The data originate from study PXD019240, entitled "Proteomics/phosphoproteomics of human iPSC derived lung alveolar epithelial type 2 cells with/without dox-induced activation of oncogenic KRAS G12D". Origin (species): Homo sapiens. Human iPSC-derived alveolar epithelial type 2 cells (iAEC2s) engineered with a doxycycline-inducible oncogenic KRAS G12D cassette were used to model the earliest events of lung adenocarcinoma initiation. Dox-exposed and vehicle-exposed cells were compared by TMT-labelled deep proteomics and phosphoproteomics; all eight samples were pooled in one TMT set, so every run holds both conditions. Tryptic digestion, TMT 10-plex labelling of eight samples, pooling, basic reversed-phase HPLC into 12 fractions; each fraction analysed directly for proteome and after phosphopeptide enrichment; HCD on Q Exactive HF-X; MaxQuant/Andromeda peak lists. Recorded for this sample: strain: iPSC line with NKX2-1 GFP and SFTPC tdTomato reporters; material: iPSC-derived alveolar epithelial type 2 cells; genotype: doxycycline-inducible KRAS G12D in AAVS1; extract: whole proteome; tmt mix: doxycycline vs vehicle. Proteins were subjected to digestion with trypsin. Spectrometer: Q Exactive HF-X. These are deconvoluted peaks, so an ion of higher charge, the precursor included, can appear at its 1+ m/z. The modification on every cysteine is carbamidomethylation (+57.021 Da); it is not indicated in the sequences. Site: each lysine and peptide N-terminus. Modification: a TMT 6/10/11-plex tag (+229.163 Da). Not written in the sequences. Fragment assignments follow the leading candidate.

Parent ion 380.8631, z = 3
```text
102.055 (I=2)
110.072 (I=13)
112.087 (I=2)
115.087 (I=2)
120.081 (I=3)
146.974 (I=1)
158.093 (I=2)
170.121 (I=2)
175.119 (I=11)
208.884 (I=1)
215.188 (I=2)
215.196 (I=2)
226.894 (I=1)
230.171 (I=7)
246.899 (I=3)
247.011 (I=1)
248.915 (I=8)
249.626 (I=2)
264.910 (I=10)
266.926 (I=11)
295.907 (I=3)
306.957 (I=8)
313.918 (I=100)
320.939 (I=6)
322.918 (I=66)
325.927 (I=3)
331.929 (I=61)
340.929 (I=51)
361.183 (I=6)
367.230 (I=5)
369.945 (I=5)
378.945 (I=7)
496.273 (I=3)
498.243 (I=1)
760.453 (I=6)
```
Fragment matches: y1 +R at 175.119 | y3 +GE at 361.183 | y4 +H at 498.243 | y4++ at 249.626 | b1 +H at 367.230 | b2 +E at 496.273 | y1-NH3 at 158.093 | immonium E at 102.055 | immonium H at 110.072 | immonium R-NH3 at 112.087 | immonium F at 120.081 | intact tag at 230.171
Assignment: HEFHGER
Chance of being right: 0.90
Close rivals: n/a
Modifications: only the fixed ones | Molecular formula: C47[13C]4H74N15[15N]O14 | Theoretical neutral mass: 1139.5675 Da | Intensity explained: 14%